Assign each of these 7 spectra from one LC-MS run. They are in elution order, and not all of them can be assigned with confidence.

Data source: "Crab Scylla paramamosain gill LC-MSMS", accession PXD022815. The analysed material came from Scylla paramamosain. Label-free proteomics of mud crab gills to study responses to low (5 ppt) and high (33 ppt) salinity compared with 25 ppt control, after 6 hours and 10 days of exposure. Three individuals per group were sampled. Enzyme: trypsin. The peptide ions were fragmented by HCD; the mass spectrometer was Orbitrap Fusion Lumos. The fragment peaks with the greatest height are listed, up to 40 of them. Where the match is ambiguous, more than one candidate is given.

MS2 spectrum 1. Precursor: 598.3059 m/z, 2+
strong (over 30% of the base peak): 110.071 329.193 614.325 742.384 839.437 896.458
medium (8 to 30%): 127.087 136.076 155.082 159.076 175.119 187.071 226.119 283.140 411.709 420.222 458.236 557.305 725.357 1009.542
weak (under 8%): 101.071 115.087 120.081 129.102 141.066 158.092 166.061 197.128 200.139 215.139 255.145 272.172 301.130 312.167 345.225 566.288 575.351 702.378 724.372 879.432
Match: EINHLEDGLR
Posterior probability: 0.90
Modifications: none; Chemical formula: C50H82N16O18; Mass error: -1.7 ppm; Share of listed intensity explained: 25%; Protein's organism: Scylla paramamosain
Fragment ions: {"175.119": "y1", "345.225": "y3", "702.378": "y6", "839.437": "y7", "420.222": "y7(2+)", "158.092": "y1-NH3", "411.709": "y7-NH3(2+)", "215.139": "a2", "110.071": "H immonium"}

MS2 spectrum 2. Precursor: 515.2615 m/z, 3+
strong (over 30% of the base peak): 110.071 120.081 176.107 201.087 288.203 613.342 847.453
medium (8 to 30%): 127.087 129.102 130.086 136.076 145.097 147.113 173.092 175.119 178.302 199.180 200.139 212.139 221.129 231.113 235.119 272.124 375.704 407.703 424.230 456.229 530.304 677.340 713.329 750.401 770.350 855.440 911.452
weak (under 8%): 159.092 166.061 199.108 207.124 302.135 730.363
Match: FTAEALPHM(+15.99)ANLGR
Posterior probability: 0.90
Modifications: oxidation on M9; Chemical formula: C67H106N20O20S; Mass error: +0.9 ppm; Share of listed intensity explained: 56%
Fragment ions: {"175.119": "y1", "530.304": "y5", "677.340": "y6", "407.703": "y7(2+)", "911.452": "y8", "456.229": "y8(2+)", "613.342": "y6-CH4SO", "750.401": "y7-CH4SO", "375.704": "y7-CH4SO(2+)", "847.453": "y8-CH4SO", "424.230": "y8-CH4SO(2+)", "231.113": "b2-H2O", "221.129": "a2", "272.124": "AEA internal", "302.135": "TAE internal", "110.071": "H immonium", "120.081": "F immonium"}

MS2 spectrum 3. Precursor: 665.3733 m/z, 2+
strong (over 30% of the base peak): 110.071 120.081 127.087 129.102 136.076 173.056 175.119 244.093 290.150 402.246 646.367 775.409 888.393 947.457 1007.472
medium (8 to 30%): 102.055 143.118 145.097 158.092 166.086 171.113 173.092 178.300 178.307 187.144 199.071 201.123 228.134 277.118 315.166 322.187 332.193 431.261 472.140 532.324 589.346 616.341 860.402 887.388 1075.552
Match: TAIGLGSDLAVQGK
Posterior probability: 0.60
Fragment ions: {"332.193": "y3", "431.261": "y4", "173.092": "b2", "129.102": "y1-H2O", "315.166": "y3-NH3", "145.097": "a2"}

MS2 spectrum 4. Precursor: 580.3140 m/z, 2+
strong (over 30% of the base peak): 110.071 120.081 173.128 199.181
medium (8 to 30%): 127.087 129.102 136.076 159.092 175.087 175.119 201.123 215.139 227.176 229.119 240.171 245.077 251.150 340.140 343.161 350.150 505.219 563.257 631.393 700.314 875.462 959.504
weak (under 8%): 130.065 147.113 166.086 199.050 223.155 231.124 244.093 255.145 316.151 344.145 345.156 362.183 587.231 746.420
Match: SIDEVENLIK
Posterior probability: 0.90
Modifications: none; Chemical formula: C50H86N12O19; Mass error: +0.2 ppm; Share of listed intensity explained: 28%; Protein's organism: Scylla paramamosain
Fragment ions: {"147.113": "y1", "959.504": "y8", "201.123": "b2", "316.151": "b3", "129.102": "y1-H2O", "173.128": "a2", "343.161": "VEN internal", "344.145": "DEV internal"}

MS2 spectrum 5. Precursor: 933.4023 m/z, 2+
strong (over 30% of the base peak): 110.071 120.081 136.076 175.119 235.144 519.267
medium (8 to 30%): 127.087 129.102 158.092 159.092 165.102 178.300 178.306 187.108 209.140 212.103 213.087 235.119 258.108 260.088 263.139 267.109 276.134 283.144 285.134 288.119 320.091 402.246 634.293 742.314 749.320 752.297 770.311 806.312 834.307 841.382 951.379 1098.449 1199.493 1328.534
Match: VYFQETFSDDDWASR
Posterior probability: 0.99
Modifications: none; Chemical formula: C84H112N20O29; Mass error: -0.2 ppm; Share of listed intensity explained: 53%
Fragment ions: {"175.119": "y1", "519.267": "y4", "634.293": "y5", "749.320": "y6", "951.379": "y8", "1098.449": "y9", "1199.493": "y10", "1328.534": "y11", "263.139": "b2", "158.092": "y1-NH3", "235.144": "a2", "258.108": "QE internal", "276.134": "FQ internal", "120.081": "F immonium", "136.076": "Y immonium", "159.092": "W immonium"}

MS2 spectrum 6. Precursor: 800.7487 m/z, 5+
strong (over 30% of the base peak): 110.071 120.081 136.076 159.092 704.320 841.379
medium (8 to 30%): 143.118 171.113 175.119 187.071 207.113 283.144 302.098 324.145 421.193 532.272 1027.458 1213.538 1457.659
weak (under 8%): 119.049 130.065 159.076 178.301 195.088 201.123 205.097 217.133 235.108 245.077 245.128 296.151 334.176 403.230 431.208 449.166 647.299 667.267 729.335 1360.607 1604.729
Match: VAYFGEDIGM(+15.99)NSHHVHWHM(+15.99)DFPFWWHGDEIDR
Posterior probability: 0.85
Modifications: oxidation on M10 and oxidation on M19; Chemical formula: C184H239N49O50S2; Mass error: -0.9 ppm; Share of listed intensity explained: 90%
Fragment ions: {"175.119": "y1", "403.230": "y3", "532.272": "y4", "647.299": "y5", "704.320": "y6", "841.379": "y7", "421.193": "y7(2+)", "1027.458": "y8", "1360.607": "y10", "1457.659": "y11", "729.335": "y11(2+)", "1604.729": "y12", "171.113": "b2", "334.176": "b3", "143.118": "a2", "159.076": "GE-CO internal", "187.071": "GE internal", "195.088": "HG internal", "205.097": "FG internal", "207.113": "AY-CO internal", "217.133": "FP-CO internal", "235.108": "AY internal", "245.077": "ED internal", "245.128": "FP internal", "296.151": "HW-CO internal", "302.098": "GED internal", "324.145": "HW internal", "431.208": "PFW internal", "449.166": "FGED internal", "110.071": "H immonium", "120.081": "F immonium", "136.076": "Y immonium", "159.092": "W immonium"}

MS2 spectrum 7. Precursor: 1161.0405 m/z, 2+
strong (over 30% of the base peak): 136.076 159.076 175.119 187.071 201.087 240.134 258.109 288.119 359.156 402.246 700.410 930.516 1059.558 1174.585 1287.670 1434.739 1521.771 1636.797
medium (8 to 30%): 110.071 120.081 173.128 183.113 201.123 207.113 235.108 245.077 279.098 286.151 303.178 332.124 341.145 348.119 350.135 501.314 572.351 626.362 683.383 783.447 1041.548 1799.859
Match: VTGEAYDSFIDEFM(+15.99)QAVVQR
Posterior probability: 0.90
Modifications: oxidation on M14; Chemical formula: C102H153N25O35S; Mass error: -0.7 ppm; Share of listed intensity explained: 80%; Protein's organism: Scylla paramamosain
Fragment ions: {"175.119": "y1", "303.178": "y2", "402.246": "y3", "501.314": "y4", "572.351": "y5", "700.410": "y6", "201.123": "b2", "286.151": "y2-NH3", "683.383": "y6-NH3", "783.447": "y7-CH4SO", "930.516": "y8-CH4SO", "1059.558": "y9-CH4SO", "1174.585": "y10-CH4SO", "1287.670": "y11-CH4SO", "1434.739": "y12-CH4SO", "1521.771": "y13-CH4SO", "1636.797": "y14-CH4SO", "1799.859": "y15-CH4SO", "183.113": "b2-H2O", "240.134": "b3-H2O", "173.128": "a2", "258.109": "GEA internal", "288.119": "TGE internal", "350.135": "AYD internal", "359.156": "TGEA internal", "120.081": "F immonium", "136.076": "Y immonium"}